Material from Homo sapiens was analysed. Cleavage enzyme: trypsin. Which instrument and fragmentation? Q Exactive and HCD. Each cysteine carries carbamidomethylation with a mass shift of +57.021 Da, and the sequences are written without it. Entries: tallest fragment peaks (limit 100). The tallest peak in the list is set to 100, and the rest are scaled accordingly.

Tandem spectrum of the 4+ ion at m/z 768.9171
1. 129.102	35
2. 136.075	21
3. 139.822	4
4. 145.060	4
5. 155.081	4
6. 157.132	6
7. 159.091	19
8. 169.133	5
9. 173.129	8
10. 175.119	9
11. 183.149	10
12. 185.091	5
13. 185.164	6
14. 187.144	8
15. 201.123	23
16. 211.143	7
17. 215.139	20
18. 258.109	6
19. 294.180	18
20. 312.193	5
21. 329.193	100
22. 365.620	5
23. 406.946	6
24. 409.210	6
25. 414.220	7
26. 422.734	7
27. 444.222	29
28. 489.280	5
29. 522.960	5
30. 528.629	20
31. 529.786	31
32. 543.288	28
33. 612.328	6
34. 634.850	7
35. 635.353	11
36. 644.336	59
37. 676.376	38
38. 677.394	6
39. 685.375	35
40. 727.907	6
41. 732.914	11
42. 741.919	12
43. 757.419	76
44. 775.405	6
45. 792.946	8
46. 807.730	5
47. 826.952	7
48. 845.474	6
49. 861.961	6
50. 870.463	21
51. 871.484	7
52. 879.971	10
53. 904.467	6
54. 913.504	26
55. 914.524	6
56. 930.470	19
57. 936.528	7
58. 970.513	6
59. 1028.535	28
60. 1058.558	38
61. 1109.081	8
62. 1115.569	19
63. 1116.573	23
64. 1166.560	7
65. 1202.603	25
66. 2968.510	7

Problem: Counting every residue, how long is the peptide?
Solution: A total of 29 residues.

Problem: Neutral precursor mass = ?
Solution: In daltons, 3071.639, from (m/z − 1.00728) × 4.

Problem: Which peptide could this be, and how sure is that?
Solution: KYRIPADVDPLTITSSLSSDGVLTVN[+0.9840]GPR (almost certain)

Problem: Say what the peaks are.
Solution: 175.119 [y1+], 329.193 [y3+], 444.222 [y4+], 543.288 [y5+], 644.336 [y6+], 757.419 [y7+], 913.504 [y9+], 1028.535 [y10+], 1115.569 [y11+], 1202.603 [y12+], 422.734 [b7++], 1058.558 [b9+], 529.786 [b9++], 634.850 [b11++], 685.375 [b12++], 741.919 [b13++], 528.629 [b14+++], 1109.081 [b21++], 414.220 [b7-NH3++], 676.376 [b12-H2O++], 732.914 [b13-H2O++], 826.952 [b15-H2O++], 870.463 [b16-H2O++], 970.513 [b18-H2O++], 155.081 [internal-GP], 173.129 [internal-SL-CO], 183.149 [internal-IP-CO], 187.144 [internal-LT-CO], 201.123 [internal-SL], 211.143 [internal-IP], 215.139 [internal-LT], 294.180 [internal-PLT-H2O], 312.193 [internal-PLT], 136.075 [Imm-Y], 635.353 [b11++ M+1], 1116.573 [y11+ M+1]

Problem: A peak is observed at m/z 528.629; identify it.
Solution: That's b14+++ at m/z 528.629, in other words the first 14 residues (KYRIPADVDPLTIT), charge 3+.

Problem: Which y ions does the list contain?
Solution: y1, y3, y4, y5, y6, y7, y9, y10, y11 and y12.

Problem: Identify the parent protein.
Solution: Alpha-crystallin B chain (CRYAB, P02511), residues 121 to 149.